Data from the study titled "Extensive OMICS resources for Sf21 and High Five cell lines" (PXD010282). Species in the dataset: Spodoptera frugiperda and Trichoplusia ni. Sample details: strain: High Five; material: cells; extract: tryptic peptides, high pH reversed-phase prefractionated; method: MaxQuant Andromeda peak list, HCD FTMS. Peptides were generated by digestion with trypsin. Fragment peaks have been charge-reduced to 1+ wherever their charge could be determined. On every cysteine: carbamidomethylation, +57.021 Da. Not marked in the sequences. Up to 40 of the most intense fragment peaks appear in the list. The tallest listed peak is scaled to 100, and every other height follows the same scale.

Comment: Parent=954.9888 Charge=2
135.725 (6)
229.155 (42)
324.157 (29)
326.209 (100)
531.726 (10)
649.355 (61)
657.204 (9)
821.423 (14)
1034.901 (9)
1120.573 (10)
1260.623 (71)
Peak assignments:
229.155: y2 +PL
326.209: y3 +P
649.355: y6 +PPE
821.423: b8
1260.623: b13
324.157: PPE internal
Peptide call: VHSLPESAPEAAAPPEPPL, 0.60
Measured neutral mass: 1907.963 Da